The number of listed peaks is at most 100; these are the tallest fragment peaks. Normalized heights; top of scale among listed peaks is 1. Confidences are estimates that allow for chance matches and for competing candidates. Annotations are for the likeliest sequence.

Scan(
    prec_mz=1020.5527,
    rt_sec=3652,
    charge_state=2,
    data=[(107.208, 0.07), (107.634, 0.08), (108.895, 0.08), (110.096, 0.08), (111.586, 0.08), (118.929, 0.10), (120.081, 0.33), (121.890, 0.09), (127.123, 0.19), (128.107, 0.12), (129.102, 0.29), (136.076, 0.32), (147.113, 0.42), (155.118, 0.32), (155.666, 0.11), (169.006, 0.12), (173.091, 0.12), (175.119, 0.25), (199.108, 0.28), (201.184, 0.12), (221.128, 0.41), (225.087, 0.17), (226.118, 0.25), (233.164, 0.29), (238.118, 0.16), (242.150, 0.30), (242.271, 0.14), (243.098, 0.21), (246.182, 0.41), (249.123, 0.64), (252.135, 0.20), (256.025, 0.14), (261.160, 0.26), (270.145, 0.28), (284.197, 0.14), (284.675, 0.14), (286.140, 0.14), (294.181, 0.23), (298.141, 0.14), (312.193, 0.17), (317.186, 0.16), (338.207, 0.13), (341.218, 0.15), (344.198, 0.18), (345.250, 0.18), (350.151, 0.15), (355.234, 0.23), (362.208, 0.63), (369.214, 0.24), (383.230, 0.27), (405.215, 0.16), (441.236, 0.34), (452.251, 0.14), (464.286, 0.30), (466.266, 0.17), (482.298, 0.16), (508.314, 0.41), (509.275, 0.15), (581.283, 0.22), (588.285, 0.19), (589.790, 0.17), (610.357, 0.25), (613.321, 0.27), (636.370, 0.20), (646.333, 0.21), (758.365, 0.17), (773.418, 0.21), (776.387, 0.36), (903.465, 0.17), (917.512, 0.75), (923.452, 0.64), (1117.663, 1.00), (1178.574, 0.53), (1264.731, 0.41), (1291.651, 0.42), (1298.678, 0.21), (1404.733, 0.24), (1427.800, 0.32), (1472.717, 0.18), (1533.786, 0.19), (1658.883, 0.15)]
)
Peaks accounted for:
y1 147.113
y2 246.182
y3 345.250
y4 508.314
y5 636.370
y10 1117.663
y11 1264.731
y12 1427.800
b1 155.118
b2 270.145
b3 383.230
b5 613.321
b6 776.387
b7 923.452
b10 1178.574
b10 2+ 589.790
b11 1291.651
b11 2+ 646.333
b12 1404.733
y1-H2O 129.102
b2-H2O 252.135
b4-H2O 466.266
b6-H2O 758.365
b10-NH3 2+ 581.283
a1 127.123
a2 242.150
a3 355.234
int(YVV) 362.208
int(PSAI) 369.214
int(LQY) 405.215
int(PSAIL) 482.298
int(PSAILQ) 610.357
immonium F 120.081
immonium Y 136.076
Top candidate: [Delta:H(2)C(2)]-KDITEYFPSAILQYVVK (65%)
Observed mass: 2039.091 Da

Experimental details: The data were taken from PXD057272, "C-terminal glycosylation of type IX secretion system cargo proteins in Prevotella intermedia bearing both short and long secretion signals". Species of origin: Prevotella intermedia ATCC 25611 = DSM 20706. Sample conditions: strain: ATCC 25611; medium: brain-heart infusion and tryptic soy broth with hemin, vitamin K and cysteine; time: 24 h growth. Proteins were subjected to digestion with trypsin. The mass spectrometer used for acquisition was Orbitrap Fusion Lumos.